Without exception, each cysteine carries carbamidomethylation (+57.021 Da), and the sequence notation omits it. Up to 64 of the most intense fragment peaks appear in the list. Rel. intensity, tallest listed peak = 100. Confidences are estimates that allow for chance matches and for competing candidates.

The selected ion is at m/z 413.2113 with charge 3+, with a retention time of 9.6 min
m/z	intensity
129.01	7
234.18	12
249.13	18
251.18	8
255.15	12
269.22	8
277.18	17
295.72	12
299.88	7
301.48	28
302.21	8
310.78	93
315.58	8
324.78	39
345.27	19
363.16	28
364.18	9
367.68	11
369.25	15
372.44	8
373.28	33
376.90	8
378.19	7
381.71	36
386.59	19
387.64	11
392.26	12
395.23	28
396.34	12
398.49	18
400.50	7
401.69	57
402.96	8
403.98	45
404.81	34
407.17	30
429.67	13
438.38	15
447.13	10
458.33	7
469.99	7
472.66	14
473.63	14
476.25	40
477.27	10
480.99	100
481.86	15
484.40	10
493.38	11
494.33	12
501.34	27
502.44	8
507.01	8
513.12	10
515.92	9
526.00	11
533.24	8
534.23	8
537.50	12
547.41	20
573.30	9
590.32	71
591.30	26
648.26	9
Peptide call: TRNEFNLESK (prob. 0.99)
Elemental formula: C52H84N16O19; Matched intensity: 31%; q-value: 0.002; Termini: one end was not made by the enzyme
Matched peaks:
129.01	7	y1-18
234.18	12	y2
249.13	18	none
251.18	8	b4(2+)
255.15	12	none
269.22	8	none
277.18	17	none
295.72	12	y5(2+)
299.88	7	none
301.48	28	none
302.21	8	none
310.78	93	none
315.58	8	none
324.78	39	b5(2+)
345.27	19	none
363.16	28	y3
364.18	9	y3 M+1
367.68	11	none
369.25	15	y6(2+)
372.44	8	none
373.28	33	none
376.90	8	none
378.19	7	none
381.71	36	b6(2+)
386.59	19	none
387.64	11	none
392.26	12	none
395.23	28	none
396.34	12	none
398.49	18	none
400.50	7	none
401.69	57	none
402.96	8	none
403.98	45	none
404.81	34	none
407.17	30	none
429.67	13	none
438.38	15	b7(2+)
447.13	10	none
458.33	7	y4-18
469.99	7	none
472.66	14	none
473.63	14	none
476.25	40	y4
477.27	10	y4 M+1
480.99	100	none
481.86	15	none
484.40	10	none
493.38	11	none
494.33	12	none
501.34	27	b4
502.44	8	b4 M+1
507.01	8	none
513.12	10	none
515.92	9	none
526.00	11	none
533.24	8	none
534.23	8	none
537.50	12	none
547.41	20	none
573.30	9	none
590.32	71	y5
591.30	26	y5 M+1
648.26	9	b5

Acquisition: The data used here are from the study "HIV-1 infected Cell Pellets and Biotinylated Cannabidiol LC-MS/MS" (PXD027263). Material from Homo sapiens was analysed. The sample: strain: U1 (HIV-1 infected promonocytic cell line); material: cell lysate, PMA-differentiated monocyte-derived macrophages; treatment: biotinylated cannabidiol bait; extract: streptavidin pull-down, high salt wash (TNE300 + 0.1% NP40). Enzymatic digestion was performed using trypsin. Setup: Orbitrap Fusion, CID. Fragment tolerance: 0.5 m/z.